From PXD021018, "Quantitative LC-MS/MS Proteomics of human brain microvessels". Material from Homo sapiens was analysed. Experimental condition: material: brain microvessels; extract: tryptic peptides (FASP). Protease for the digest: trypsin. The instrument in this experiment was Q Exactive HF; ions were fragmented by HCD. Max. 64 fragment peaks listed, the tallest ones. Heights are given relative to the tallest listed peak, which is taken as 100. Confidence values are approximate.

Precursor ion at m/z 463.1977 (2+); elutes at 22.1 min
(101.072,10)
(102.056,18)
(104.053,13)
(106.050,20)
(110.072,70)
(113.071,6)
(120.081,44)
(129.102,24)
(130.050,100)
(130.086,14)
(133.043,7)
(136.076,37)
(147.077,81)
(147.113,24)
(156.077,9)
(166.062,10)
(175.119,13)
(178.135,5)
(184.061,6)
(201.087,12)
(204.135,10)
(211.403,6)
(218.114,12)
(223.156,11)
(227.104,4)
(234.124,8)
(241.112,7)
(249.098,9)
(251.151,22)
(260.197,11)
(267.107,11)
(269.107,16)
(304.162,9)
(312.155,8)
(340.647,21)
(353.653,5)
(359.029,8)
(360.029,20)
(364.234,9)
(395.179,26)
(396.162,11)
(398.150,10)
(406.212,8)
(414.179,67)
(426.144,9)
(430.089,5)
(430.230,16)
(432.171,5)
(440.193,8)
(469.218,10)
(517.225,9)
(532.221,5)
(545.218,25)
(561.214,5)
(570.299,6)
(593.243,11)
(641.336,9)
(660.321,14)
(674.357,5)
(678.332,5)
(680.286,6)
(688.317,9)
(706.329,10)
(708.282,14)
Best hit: FEHMYAQ - very likely, 85%
Modified residues: none
Formula: C42H56N10O12S
Calculated mass: 924.3800 Da
Intensity explained: 57%
Cleavages seen: 4 of 6
Protein: ATP-dependent translocase ABCB1 (ABCB1, P08183)
Protein's organism: Homo sapiens
Neutral mass: 924.381 Da
Cleavage: one end was not made by the enzyme
Stretches of unproven order: F1-H3
Fragment annotation: 130.050: y(1)-NH3, 147.077: y(1), 110.072: imm. H, 414.179: b(3), 120.081: imm. F, 136.076: imm. Y, 545.218: b(4), 102.056: imm. E, 269.107: HM internal, 708.282: b(5), 104.053: imm. M, 201.087: y(2)-NH3, 218.114: y(2), 396.162: b(3)-H2O, 267.107: EH internal, 101.072: imm. Q, 398.150: EHM internal, 249.098: EH-H2O internal, 517.225: a(4), 241.112: HM-CO internal, 680.286: a(5), 432.171: HMY internal, 561.214: EHMY internal